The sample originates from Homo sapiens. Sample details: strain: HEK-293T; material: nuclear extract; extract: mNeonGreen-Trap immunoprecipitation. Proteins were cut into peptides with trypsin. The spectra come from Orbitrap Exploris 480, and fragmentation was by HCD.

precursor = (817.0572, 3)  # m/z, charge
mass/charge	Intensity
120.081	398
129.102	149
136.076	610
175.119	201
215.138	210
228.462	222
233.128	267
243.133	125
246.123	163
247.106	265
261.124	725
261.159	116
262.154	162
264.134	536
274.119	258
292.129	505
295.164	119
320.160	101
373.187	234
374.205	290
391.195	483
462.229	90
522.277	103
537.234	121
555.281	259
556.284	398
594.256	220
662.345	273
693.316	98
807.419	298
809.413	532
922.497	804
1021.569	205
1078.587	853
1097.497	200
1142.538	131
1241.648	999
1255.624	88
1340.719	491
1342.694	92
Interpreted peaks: 120.081: Imm-F; 215.138: a2+; 129.102: y1-H2O+; 1142.538: y10+; 243.133: b2+; 693.316: b6+; 1255.624: y11+
Possible sequences:
#1 ELFESSLCGDLLNEVQASEHTK [60%]
Further peaks fit a co-eluting peptide: QYVYGVLFSLAESR [z=2] - 175.119: y1+; 292.129: b2+; 391.195: b3+; 462.229: y4+; 662.345: y6+; 809.413: y7+; 922.497: y8+; 1021.569: y9+; 1078.587: y10+; 1241.648: b11+; 1340.719: y12+